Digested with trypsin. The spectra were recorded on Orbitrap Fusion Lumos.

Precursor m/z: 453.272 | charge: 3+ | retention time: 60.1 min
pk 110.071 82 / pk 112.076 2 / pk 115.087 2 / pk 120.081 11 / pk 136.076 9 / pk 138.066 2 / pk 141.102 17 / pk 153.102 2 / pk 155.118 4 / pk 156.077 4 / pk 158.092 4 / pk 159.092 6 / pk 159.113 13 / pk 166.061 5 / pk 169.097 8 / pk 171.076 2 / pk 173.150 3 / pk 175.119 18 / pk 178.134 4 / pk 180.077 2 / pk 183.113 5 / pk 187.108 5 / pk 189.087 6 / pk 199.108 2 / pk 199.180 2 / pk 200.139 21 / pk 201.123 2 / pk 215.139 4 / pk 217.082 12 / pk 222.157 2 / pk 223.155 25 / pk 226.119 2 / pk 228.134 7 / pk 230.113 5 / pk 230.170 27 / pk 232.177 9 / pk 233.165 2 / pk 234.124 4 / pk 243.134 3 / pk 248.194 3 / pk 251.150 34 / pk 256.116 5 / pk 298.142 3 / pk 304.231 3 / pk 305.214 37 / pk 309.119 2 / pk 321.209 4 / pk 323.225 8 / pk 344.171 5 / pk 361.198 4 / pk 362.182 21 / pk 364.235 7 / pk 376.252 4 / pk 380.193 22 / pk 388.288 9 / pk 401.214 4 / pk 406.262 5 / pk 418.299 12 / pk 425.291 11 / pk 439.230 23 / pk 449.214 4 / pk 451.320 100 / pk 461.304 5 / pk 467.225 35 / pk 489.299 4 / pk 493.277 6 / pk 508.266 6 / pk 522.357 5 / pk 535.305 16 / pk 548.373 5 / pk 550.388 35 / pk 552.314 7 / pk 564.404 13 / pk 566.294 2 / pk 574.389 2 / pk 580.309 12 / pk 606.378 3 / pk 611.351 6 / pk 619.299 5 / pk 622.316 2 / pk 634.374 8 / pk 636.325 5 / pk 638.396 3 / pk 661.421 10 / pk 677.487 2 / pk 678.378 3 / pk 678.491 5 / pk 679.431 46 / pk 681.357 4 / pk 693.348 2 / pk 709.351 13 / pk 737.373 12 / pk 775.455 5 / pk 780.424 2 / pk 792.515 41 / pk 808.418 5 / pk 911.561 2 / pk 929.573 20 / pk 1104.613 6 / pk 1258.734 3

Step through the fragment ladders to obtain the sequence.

A neutral mass of 1356.794 Da follows from the precursor at m/z 453.272 with charge 3+.

For the y series, read from the C-terminus and start from water plus a proton (19.018):
y1 451.320: +432.302 = K(+304.21)
y2 550.388: +99.068 = V
y3 679.431: +129.043 = E
y4 792.515: +113.084 = L/I
y5 929.573: +137.058 = H
y? 1258.734: +329.161 = residues not identified by this step
The last y ion falls 99.07 short of MH+, which corresponds to V

b series, N-terminal residue first, counted from a proton (1.007):
b2 187.108: +186.101 = perhaps S + V (order unknown)
b? 566.294: +379.186 = residues not identified by this step
b? 808.418: +242.124 = perhaps E + L/I (order unknown)
The whole peptide (MH+ - H2O) lies 531.37 above the last b ion, matching perhaps K(+304.21) + V (order unknown)

Joining the ladders at b 187.108 and y 1258.734: 87.03 = S
Joining the ladders at b 187.108 and y 929.573: 242.13 = perhaps E + L/I (order unknown)

Reading, N- to C-terminus: VS{242.13}HLEVK[TMTpro] (unresolved stretches are given as masses). L stands for leucine or isoleucine, which have the same mass.

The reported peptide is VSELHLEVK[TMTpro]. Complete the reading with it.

242.13 = EL (calculated 242.127)
Calculated mass 1356.794 Da; observed 1356.794 Da.

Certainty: almost certain, 99%
Peaks accounted for: 110.071 is H immonium, 159.113 is a2, 169.097 is b2-H2O, 187.108 is b2, 298.142 is b3-H2O, 305.214 is tag ion, 362.182 is internal ELH-H2O, 364.235 is internal LHL, 380.193 is internal ELH, 451.320 is y1, 467.225 is internal SELH, 493.277 is internal ELHL, 550.388 is y2, 566.294 is b5, 661.421 is y3-H2O, 679.431 is y3, 780.424 is a7, 792.515 is y4, 808.418 is b7, 911.561 is y5-H2O, 929.573 is y5, 1258.734 is y8